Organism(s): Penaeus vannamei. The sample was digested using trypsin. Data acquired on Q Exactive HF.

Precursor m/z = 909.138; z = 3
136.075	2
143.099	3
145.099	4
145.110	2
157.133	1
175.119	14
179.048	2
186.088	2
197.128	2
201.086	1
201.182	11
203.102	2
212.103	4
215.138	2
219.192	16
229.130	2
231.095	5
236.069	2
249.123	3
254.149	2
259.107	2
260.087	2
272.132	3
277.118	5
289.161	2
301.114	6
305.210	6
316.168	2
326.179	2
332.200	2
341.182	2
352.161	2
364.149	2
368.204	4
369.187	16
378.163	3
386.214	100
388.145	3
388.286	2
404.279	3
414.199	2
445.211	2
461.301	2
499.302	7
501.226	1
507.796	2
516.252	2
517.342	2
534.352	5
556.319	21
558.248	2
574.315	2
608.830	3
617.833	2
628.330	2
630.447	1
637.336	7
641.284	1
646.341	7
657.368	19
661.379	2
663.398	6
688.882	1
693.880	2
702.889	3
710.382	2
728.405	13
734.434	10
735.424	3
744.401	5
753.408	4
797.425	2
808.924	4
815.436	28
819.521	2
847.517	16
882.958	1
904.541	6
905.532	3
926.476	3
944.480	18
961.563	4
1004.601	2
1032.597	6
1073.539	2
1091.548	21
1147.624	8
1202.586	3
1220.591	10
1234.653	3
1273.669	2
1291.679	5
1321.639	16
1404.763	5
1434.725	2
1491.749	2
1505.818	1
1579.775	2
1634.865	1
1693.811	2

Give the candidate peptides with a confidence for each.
{"TK(itraq8)EALGGADSGLTEFESATGIPNR": "99%"}

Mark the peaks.
m/z 175.119: y1
m/z 186.088: internal GGA
m/z 197.128: internal LT-H2O
m/z 201.086: internal EA
m/z 212.103: internal PN
m/z 215.138: internal LT
m/z 249.123: internal EF-CO
m/z 259.107: internal EF-H2O
m/z 260.087: internal DSG
m/z 272.132: y2-NH3
m/z 277.118: internal EF
m/z 289.161: y2
m/z 301.114: internal GGAD
m/z 332.200: b3(2+)
m/z 364.149: internal FES
m/z 368.204: y3-H2O
m/z 369.187: y3-NH3
m/z 378.163: internal TEF
m/z 386.214: y3
m/z 499.302: y4
m/z 507.796: b8-H2O(2+)
m/z 534.352: b2
m/z 556.319: y5
m/z 574.315: b9(2+)
m/z 608.830: b10-H2O(2+)
m/z 617.833: b10(2+)
m/z 637.336: b11-H2O(2+)
m/z 646.341: b11(2+)
m/z 657.368: y6
m/z 663.398: b3
m/z 693.880: b12-H2O(2+)
m/z 702.889: b12(2+)
m/z 728.405: y7
m/z 734.434: b4
m/z 744.401: b13-H2O(2+)
m/z 753.408: b13(2+)
m/z 797.425: y8-H2O
m/z 808.924: b14-H2O(2+)
m/z 815.436: y8
m/z 819.521: a5
m/z 847.517: b5
m/z 882.958: b15-NH3(2+)
m/z 904.541: b6
m/z 926.476: y9-H2O
m/z 944.480: y9
m/z 961.563: b7
m/z 1004.601: a8
m/z 1032.597: b8
m/z 1073.539: y10-H2O
m/z 1091.548: y10
m/z 1147.624: b9
m/z 1202.586: y11-H2O
m/z 1220.591: y11
m/z 1234.653: b10
m/z 1273.669: b11-H2O
m/z 1291.679: b11
m/z 1321.639: y12
m/z 1404.763: b12
m/z 1434.725: y13
m/z 1491.749: y14
m/z 1505.818: b13
m/z 1634.865: b14
m/z 1693.811: y16

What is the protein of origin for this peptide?
Hemocyanin subunit L2 (C7M84_018733, A0A423SGU8), residues 207 to 230; the same sequence is also encoded elsewhere (other genes: 5).